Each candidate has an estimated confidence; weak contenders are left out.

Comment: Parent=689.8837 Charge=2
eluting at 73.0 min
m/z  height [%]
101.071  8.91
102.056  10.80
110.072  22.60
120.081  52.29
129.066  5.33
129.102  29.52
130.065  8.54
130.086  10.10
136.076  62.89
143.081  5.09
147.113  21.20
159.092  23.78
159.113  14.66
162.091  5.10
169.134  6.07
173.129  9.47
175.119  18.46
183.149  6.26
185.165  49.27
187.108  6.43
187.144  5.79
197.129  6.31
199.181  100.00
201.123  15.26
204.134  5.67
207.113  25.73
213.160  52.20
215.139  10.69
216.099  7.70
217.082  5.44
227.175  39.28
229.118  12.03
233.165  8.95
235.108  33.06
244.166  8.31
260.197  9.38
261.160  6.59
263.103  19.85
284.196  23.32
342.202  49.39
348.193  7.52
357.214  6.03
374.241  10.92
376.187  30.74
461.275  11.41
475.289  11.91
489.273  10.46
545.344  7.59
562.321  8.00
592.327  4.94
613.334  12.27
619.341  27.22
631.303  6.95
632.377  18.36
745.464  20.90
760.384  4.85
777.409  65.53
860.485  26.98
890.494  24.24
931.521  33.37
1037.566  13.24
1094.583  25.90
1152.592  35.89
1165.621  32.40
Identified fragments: 120.081 is imm. F, 129.102 is y1-H2O, 130.086 is y1-NH3, 147.113 is y1, 199.181 is a2, 216.099 is int SAG, 227.175 is b2, 260.197 is y2, 342.202 is b3, 348.193 is int FLS, 357.214 is y3-NH3, 374.241 is y3, 376.187 is int IDF, 461.275 is a4, 475.289 is y4, 489.273 is b4, 562.321 is y5, 619.341 is y6, 760.384 is y8-NH3, 777.409 is y8, 890.494 is y9, 1037.566 is y10, 1152.592 is y11
Suggested sequence: LIDFLSAGSTNLK, near certain
Mods: none
Mass error: +1.8 ppm
Cleavages seen: 10 of 12
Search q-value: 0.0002
Neutral mass: 1377.753 Da
Stretches of unproven order: S6-A7

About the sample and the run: Biological source: Drosophila melanogaster. The proteins were cleaved with trypsin. Fragmentation by HCD; spectra measured on Q Exactive.